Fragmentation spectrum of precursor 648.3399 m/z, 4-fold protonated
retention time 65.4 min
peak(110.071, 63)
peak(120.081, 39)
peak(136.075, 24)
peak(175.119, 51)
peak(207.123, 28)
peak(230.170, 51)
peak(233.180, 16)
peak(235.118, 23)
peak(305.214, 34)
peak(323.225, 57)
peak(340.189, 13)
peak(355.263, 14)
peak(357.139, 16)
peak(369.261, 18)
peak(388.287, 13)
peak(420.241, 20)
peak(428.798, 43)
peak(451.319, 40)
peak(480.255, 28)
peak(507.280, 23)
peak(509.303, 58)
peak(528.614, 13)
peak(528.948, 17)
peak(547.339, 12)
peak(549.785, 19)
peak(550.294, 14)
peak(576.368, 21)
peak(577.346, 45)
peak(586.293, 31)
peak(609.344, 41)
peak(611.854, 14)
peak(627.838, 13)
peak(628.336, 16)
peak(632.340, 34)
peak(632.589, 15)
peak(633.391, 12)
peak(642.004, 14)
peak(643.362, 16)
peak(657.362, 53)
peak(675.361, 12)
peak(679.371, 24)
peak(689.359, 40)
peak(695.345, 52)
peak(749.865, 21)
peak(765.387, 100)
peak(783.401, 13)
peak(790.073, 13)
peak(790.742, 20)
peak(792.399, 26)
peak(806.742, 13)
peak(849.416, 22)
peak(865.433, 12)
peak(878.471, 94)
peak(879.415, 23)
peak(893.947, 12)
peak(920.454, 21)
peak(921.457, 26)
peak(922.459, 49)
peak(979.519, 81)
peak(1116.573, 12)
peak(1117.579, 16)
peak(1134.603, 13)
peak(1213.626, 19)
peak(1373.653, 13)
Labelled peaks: 110.07 = immonium H, 120.08 = immonium F, 175.12 = y_1, 305.21 = tag ion, 369.26 = b_1^2, 480.26 = y_4, 549.79 = y_10-H2O^2, 609.34 = b_5^2, 628.34 = b_11^3, 632.34 = p-CH4SO^4, 632.59 = p-CH4SO^4 13C, 689.36 = b_6^2, 765.39 = y_7, 878.47 = y_8, 979.52 = y_9, 1116.57 = y_10, 1213.63 = y_11, 1373.65 = y_12
Peptide matches: {"[TMTpro]-K[TMTpro]FM[Oxidation]ADC[Carbamidomethyl]PHTIGVEFGTR": 0.99}
Calculated monoisotopic mass: 2589.3329 Da; Cleavages seen: 10 of 16; Stretches of unproven order: F2-D5, V12-E13, F14-T16

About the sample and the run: Sample source (organism): Homo sapiens. Digestion protease: trypsin. Peptides were fragmented with HCD and the spectra were recorded on Orbitrap Exploris 480.